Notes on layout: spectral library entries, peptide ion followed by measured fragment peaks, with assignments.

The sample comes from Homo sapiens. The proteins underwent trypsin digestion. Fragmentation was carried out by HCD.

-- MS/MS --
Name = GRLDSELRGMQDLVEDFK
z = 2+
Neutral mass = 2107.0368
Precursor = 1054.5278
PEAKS
120.081 (2) Imm-F
129.102 (3) y1-18
147.113 (2) y1
197.104 (4) b2-17
214.130 (3) b2
276.169 (1) y2-18
294.182 (8) y2
327.212 (1) b3
344.145 (1) int VED
344.240 (1)
370.255 (1)
409.209 (3) y3
442.241 (36) b4
520.240 (2) y4-18
529.272 (1) b5
538.252 (4) y4
622.313 (1) b11^2
630.318 (1) a6
631.323 (1)
637.320 (3) y5
658.316 (10) b6
671.316 (3) b12-17^2
679.828 (30) b12^2
727.856 (1) b13-17^2
736.369 (3) b13^2
750.403 (20) y6
771.397 (2) b7
785.902 (3) b14^2
836.426 (2)
850.426 (14) b15^2
858.939 (1)
859.433 (5)
865.432 (2) y7
871.948 (2)
885.480 (3)
898.933 (4) b16-18^2
907.938 (100) b16^2
910.473 (1) b8-17
916.942 (2)
917.422 (2)
927.501 (4) b8
967.483 (1)
972.963 (1) b17-17^2
981.472 (8) b17^2
990.478 (50)
1024.509 (3)
1033.012 (1)
1033.516 (4)
1036.519 (2)
1037.010 (6)
1045.521 (32) parent-18^2
1046.018 (55) parent-17^2
1098.537 (1) b10-17
1157.564 (2)
1181.551 (4) y10
1226.602 (1) b11-17
1243.631 (1) b11
1244.608 (2)
1260.647 (1)
1261.640 (1)
1322.640 (1)
1323.632 (1)
1340.645 (2) b12-18
1341.627 (5) b12-17
1358.649 (11) b12
1373.642 (3)
1450.735 (5) y12
1454.706 (2) b13-17
1538.714 (2)
1553.779 (1) b14-17
1570.819 (1)
1648.805 (1) y14-18
1649.807 (1) y14-18 iso1
1666.811 (13) y14
1682.815 (1) b15-17
1797.846 (2) b16-17
1894.919 (1) y16
How sure: confident, 99%

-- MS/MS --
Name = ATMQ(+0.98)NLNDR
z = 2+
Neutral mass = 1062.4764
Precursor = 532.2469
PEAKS
100.076 (17)
101.071 (2)
102.056 (2)
104.053 (54) Imm-M
110.060 (6)
110.072 (4)
112.087 (2) Imm-R-17
116.071 (2)
120.081 (6)
127.087 (8)
129.102 (5)
130.086 (2)
131.118 (2)
136.076 (2)
143.118 (8)
145.097 (29) a2
147.113 (5)
155.082 (6) b2-18
157.097 (14)
158.093 (2) y1-17
159.076 (1)
167.082 (2)
171.113 (1)
173.092 (25) b2
175.119 (30) y1
183.113 (1)
185.056 (1)
185.092 (2)
188.074 (5)
200.140 (1) int NL-28
205.100 (12) int TM-28
210.935 (7)
210.948 (4)
212.104 (2)
215.085 (6) int TM-18
226.082 (1)
228.135 (2) int NL
230.078 (5) int ND
233.096 (16) int TM
235.119 (1)
240.135 (1)
241.100 (1)
242.150 (2)
243.061 (1)
243.080 (2)
244.093 (2) int Q(+0.98)N
244.166 (2)
258.128 (1)
261.091 (15) int MQ(+0.98)
268.093 (2)
286.122 (12) b3-18
290.146 (2) y2
303.178 (1)
304.162 (1)
311.173 (1)
331.153 (1)
341.218 (10)
346.210 (1)
364.164 (1)
370.136 (2)
375.134 (6) int MQ(+0.98)N
385.538 (1)
387.162 (6) y3-17
404.189 (26) y3
437.691 (1) y7-17^2
458.238 (2)
466.218 (1)
484.257 (1)
489.278 (7)
517.274 (23) y4
527.254 (1)
530.192 (1) b5-17
560.315 (6)
573.333 (2)
576.309 (2)
614.289 (10) y5-17
628.339 (1)
631.316 (79) y5
642.282 (2)
702.379 (2)
704.372 (6)
718.384 (5)
725.320 (1)
739.383 (2)
742.349 (17) y6-18
743.335 (13) y6-17
757.382 (9)
760.358 (100) y6
771.325 (5)
787.406 (19)
821.382 (6)
833.417 (2)
855.374 (2)
868.419 (2)
874.369 (4) y7-17
891.399 (78) y7
897.419 (1)
959.386 (1)
992.447 (5) y8
1002.430 (4)
How sure: confident, 99%